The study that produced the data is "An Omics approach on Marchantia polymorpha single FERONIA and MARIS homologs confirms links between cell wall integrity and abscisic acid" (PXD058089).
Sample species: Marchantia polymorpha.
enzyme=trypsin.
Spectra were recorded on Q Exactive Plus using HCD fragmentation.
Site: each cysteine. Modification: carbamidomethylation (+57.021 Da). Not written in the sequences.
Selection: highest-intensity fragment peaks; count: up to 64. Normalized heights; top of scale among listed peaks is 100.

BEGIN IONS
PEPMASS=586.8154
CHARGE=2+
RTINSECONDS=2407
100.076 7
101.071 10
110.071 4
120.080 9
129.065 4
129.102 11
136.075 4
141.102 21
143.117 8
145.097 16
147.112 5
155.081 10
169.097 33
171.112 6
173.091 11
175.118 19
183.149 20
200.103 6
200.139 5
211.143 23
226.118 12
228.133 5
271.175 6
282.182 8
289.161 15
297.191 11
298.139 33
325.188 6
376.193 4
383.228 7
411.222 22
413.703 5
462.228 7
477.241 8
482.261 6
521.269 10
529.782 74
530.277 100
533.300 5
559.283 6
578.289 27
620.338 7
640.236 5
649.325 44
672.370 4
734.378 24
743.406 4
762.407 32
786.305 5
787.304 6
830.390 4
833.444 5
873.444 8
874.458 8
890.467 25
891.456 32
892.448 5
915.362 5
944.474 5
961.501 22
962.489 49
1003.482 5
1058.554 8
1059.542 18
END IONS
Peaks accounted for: 141.102 is internal-PA-CO; 145.097 is internal-AT-CO; 155.081 is internal-AT-H2O; 169.097 is internal-PA; 173.091 is internal-AT; 175.118 is y1+; 183.149 is a2+; 211.143 is b2+; 282.182 is b3+; 289.161 is y2+; 298.139 is internal-PAE; 376.193 is y3+; 383.228 is a4+; 411.222 is b4+; 477.241 is y4+; 482.261 is internal-PAELA; 521.269 is y10-H2O++; 530.277 is y10++; 578.289 is y5+; 649.325 is y6+; 762.407 is y7+; 873.444 is y8-H2O+; 891.456 is y8+; 944.474 is y9-H2O+; 962.489 is y9+; 1059.542 is y10+
Plausible peptides:
* IPAELATTSNR, very high
Elemental formula: C49H85N15O18 | Mass error: -2.9 ppm | Order taken from the database: none